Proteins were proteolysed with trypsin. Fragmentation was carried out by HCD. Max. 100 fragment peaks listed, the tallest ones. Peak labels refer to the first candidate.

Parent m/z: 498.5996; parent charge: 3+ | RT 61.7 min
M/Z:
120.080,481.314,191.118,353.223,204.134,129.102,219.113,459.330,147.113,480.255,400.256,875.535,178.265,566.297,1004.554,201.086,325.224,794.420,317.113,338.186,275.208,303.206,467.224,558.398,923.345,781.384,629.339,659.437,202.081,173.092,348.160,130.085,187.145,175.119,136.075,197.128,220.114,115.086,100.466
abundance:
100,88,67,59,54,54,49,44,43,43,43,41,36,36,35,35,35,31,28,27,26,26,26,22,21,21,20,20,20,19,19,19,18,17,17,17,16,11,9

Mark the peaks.
y1 +K 147.11 | y2 +K 275.21 | y4 +AI 459.33 | y5 +V 558.40 | y6 +T 659.44 | y9 +EDT 1004.55 | b2 +FA 219.11 | b3 +E 348.16 | y1-18 129.10 | y1-17 130.09 | y12-18(2+) 629.34 | a2 191.12 | F immonium 120.08

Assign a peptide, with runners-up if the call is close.
* FAEAAEDTTVAIKK [0.99]

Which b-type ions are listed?
b2 and b3.

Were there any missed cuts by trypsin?
Missed cleavages: 1; C-terminal to K13.